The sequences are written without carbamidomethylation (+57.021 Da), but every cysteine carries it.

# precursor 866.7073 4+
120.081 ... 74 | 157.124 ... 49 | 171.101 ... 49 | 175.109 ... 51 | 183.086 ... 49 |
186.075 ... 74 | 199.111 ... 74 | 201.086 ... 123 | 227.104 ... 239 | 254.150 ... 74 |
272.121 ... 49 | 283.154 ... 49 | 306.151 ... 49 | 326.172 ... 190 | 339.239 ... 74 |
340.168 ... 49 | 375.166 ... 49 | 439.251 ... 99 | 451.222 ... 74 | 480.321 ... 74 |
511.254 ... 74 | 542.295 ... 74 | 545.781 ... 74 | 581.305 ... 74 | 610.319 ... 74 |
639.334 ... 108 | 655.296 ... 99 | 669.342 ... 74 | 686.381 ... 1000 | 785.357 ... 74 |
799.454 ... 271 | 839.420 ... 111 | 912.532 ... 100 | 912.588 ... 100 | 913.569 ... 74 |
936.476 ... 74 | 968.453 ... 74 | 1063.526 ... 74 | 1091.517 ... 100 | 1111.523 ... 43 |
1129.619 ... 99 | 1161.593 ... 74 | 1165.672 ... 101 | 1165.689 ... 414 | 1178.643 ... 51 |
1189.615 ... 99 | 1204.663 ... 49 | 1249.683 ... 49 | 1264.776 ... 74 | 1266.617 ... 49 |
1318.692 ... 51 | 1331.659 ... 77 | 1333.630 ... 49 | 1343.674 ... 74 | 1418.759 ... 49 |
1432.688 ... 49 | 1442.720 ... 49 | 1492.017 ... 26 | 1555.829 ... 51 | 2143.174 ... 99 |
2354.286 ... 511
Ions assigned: {"686.38": "y6", "799.45": "y7 +L", "1165.69": "y11", "1264.78": "y12 +V", "2143.17": "y20", "2354.29": "y23 +PGG", "201.09": "b2 +EA", "655.30": "b6", "839.42": "b8 +LA", "968.45": "b9 +E", "1204.66": "y24-NH3(2+)", "1091.52": "b22-H2O(2+)", "227.10": "internal-EP", "254.15": "internal-VPG", "272.12": "internal-AEA", "326.17": "internal-PEV", "439.25": "internal-PEVL", "639.33": "internal-PEVLAE"}
Suggested sequence: EAEPEVLAEAAPGGPAAERQPEVPGVILPTEALR
Match confidence: good
PTMs: none
Molecular formula: C152H247N41O51
Calculated monoisotopic mass: 3462.7995 Da
Backbone bonds with an ion: 10 of 33

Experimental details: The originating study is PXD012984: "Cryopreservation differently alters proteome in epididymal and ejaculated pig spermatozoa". In terms of species, the sample is from Sus scrofa domesticus. The sample: material: spermatozoa. Cleaved with trypsin. The instrument in this experiment was TripleTOF 5600.